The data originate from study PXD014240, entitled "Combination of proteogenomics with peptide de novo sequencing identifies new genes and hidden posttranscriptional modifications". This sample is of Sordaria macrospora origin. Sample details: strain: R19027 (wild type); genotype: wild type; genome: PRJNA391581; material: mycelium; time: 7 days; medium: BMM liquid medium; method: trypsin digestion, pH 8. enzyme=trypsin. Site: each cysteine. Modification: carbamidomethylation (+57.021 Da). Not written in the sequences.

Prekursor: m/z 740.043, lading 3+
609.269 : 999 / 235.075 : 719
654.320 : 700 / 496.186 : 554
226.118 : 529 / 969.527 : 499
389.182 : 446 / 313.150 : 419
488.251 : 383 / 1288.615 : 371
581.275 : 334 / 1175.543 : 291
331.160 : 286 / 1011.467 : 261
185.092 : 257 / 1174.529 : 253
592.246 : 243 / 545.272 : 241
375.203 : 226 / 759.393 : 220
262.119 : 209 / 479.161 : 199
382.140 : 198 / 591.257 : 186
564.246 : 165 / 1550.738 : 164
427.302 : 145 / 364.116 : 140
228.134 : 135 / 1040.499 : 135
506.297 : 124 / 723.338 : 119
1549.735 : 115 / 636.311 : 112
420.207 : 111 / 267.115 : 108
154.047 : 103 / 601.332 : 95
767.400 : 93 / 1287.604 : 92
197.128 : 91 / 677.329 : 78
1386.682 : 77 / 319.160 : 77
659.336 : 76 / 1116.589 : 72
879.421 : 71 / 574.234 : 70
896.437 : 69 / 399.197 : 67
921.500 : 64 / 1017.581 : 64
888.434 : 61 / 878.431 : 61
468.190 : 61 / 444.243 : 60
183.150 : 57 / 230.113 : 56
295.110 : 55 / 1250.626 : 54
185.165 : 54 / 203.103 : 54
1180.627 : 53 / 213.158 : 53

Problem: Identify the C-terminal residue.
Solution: Lysine (K).

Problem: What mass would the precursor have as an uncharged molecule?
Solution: A neutral mass of 2217.107 Da follows from (m/z − 1.00728) × 3.

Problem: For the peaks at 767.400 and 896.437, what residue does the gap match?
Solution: That is a gap of 129.037, so it matches glutamate (E) (residue mass 129.043).

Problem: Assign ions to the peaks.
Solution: 319.160: y3 +N[Deamidated]GK, 420.207: y4 +T, 654.320: y6 +PH, 767.400: y7 +L, 896.437: y8 +E, 1011.467: y9 +D, 1174.529: y10 +Y, 1287.604: y11 +L, 1386.682: y12 +V, 1549.735: y13 +Y, 203.103: b2 +TT, 331.160: b3 +Q, 444.243: b4 +I, 636.311: y6-18, 375.203: y7-18(2+), 878.431: y8-18, 879.421: y8-17, 185.092: b2-18, 313.150: b3-18, 389.182: internal PQY, 488.251: internal PQYV, 601.332: internal PQYVL, 1175.543: y10+i, 1550.738: y13+i

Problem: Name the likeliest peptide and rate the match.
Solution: TTQIPQYVLYDELPHTN[Deamidated]GK (0.90)

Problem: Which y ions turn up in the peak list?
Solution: y3, y4, y6, y7, y8, y9, y10, y11, y12 and y13.